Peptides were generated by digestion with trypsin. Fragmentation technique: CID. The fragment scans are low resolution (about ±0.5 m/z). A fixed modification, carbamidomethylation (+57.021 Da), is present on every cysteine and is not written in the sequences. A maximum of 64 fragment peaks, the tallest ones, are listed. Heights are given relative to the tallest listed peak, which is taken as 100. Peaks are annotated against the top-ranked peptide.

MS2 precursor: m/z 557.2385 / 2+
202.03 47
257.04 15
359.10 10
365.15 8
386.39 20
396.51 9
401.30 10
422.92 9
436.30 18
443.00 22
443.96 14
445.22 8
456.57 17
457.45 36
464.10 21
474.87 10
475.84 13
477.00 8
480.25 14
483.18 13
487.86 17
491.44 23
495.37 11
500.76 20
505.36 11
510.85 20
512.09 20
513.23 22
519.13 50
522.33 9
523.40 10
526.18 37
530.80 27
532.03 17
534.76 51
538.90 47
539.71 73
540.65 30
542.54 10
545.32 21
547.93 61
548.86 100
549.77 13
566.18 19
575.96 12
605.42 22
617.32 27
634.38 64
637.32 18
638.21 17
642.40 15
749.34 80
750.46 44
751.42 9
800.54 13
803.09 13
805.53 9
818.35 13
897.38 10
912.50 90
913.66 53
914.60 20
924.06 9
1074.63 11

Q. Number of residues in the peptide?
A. 9 residues.

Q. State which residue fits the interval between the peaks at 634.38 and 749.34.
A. It works out to 114.96, which fits aspartate (D) (residue mass 115.03).

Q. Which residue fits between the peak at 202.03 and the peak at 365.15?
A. The two peaks differ by 163.12; this matches tyrosine (Y), residue mass 163.06.

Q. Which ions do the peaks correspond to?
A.
  202.03 b(2)
  365.15 b(3)
  480.25 b(4)
  519.13 y(4)
  547.93 parent-H2O^2
  617.32 y(5)-NH3
  634.38 y(5)
  749.34 y(6)
  750.46 y(6) 13C
  912.50 y(7)
  913.66 y(7) 13C

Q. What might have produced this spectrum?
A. SNYDDDEKK [confident]